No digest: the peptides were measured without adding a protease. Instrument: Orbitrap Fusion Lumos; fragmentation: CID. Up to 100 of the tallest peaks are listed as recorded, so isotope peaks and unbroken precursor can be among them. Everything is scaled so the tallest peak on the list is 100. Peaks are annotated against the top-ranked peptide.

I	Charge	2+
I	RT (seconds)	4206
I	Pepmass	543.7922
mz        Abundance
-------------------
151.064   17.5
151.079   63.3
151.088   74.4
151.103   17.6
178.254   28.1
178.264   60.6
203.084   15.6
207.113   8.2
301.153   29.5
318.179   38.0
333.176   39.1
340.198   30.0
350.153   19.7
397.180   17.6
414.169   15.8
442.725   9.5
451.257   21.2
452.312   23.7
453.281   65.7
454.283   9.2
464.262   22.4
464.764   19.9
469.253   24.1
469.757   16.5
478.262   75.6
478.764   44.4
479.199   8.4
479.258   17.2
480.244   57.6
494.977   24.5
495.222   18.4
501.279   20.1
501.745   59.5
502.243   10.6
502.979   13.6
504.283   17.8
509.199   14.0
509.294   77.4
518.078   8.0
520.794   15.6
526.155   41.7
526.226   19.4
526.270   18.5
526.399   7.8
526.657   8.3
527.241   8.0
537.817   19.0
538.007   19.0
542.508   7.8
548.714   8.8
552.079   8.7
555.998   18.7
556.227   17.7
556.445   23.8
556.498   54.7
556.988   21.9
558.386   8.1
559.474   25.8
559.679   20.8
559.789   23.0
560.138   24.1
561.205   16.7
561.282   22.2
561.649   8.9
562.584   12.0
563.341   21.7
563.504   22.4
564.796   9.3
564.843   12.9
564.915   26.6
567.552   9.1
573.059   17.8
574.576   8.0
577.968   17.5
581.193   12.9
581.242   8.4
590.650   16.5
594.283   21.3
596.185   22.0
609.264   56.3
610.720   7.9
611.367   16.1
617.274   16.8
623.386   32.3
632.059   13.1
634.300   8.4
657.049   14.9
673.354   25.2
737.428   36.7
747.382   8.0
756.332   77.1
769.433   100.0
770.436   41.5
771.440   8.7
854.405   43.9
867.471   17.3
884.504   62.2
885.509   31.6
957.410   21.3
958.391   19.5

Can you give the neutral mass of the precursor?
1085.570 Da, calculated as (m/z − 1.00728) × 2.

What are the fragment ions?
  340.198 y3
  453.281 y4
  623.386 y6
  737.428 y7
  884.504 y8
  203.084 b2
  350.153 b3
  634.300 b6
  747.382 b7
  442.725 b8++
  867.471 y8-NH3
  617.274 b6-NH3
  454.283 y4 isotope
  885.509 y8 isotope

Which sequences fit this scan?
MAFNGIIHAL (99%)
Further peaks fit a co-eluting peptide: AYPYNFSNL, charge 2, m/z 544.76; its peaks: y3 333.176, y4 480.244, b4 495.222, y5 594.283, b5 609.264, b6 756.332, y7 854.405, b8 957.410